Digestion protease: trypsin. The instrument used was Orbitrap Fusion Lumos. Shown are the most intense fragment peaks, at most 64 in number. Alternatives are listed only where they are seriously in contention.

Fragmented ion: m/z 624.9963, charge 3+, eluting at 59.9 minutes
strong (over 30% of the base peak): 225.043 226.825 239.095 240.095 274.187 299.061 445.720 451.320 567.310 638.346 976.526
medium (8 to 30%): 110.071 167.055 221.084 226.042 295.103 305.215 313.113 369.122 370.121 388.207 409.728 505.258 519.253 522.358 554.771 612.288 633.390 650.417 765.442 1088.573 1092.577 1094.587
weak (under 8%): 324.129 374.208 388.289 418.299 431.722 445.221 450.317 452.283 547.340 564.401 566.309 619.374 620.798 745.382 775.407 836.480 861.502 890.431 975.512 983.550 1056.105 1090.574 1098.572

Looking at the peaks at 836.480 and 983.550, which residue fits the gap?
Spacing 147.070 -> phenylalanine (F), residue mass 147.068.

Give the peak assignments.
445.720 is b5 2+; 451.320 is y1; 638.346 is b3; 567.310 is b2; 522.358 is y2; 388.207 is b4 2+; 110.071 is imm(H); 612.288 is b8 2+; 519.253 is b6 2+; 765.442 is y4; 305.215 is tag ion; 650.417 is y3; 633.390 is y3-NH3; 554.771 is b7 2+; 836.480 is y5; 324.129 is int(DAH); 890.431 is b5; 1098.572 is y7; 775.407 is b4; 452.283 is b1; 983.550 is y6

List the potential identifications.
  [+304.2071]-FDAHDFADQAK[+304.2071] (firm)

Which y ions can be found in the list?
y1, y2, y3, y4, y5, y6 and y7.